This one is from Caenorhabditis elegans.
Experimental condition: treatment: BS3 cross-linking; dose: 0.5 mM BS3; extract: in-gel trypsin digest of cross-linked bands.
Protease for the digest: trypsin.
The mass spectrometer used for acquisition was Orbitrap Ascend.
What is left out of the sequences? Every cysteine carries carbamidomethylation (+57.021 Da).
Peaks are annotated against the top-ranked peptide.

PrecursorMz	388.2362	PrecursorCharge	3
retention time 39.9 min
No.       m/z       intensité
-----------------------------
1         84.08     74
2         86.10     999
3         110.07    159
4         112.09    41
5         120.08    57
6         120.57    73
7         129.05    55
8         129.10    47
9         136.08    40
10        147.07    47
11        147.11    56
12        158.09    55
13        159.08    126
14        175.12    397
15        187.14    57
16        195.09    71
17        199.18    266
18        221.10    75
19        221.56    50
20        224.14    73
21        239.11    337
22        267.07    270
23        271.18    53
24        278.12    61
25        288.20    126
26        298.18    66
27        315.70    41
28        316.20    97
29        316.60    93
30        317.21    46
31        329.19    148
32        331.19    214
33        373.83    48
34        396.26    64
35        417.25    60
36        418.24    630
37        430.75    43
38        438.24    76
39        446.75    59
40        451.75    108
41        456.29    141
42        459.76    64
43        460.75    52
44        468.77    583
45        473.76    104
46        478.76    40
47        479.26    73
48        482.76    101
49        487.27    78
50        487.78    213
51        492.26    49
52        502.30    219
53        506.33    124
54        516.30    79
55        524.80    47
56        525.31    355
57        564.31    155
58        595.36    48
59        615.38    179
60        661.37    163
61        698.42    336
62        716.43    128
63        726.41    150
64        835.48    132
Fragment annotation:
- y1 +R, 175.12
- y2 +I, 288.20
- y4 +DV, 502.30
- y5 +L, 615.38
- y6 +T(-18.01), 698.42
- y7 +H, 835.48
- y7++, 418.24
- y8++ +T, 468.77
- y9++ +I, 525.31
- y1-NH3, 158.09
- y2-NH3, 271.18
- y8-H2O++, 459.76
- y9-H2O++, 516.30
- b4-H2O++, 224.14
- a2, 199.18
- int HT(-18.01), 221.10
- int TH, 239.11
- imm(L/I), 86.10
- imm(H), 110.07
- imm(R-NH3), 112.09
Suggested sequence: LITHT(-18.01)LDVIR
Assignment confidence: leaning, 80%
Measured neutral mass: 1161.687 Da